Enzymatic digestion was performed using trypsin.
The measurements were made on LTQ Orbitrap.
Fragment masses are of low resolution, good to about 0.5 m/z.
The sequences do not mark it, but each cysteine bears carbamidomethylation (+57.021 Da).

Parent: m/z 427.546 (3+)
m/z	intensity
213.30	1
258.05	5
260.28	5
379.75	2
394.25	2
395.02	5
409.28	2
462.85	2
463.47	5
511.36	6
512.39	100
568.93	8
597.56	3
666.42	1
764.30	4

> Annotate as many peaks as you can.
512.39 -> y8(2+) | 568.93 -> y9(2+) | 258.05 -> b3 | 463.47 -> y8-H3PO4(2+) | 395.02 -> precursor-H3PO4(3+) | 260.28 -> y2 | 597.56 -> y10(2+)

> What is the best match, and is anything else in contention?
SGIPRVS[+79.9663]EDLK (0.99)

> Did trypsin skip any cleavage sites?
missed=1; after R5.

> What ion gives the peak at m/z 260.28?
At m/z 260.28: y2, corresponding to the last 2 residues (LK), charge 1+.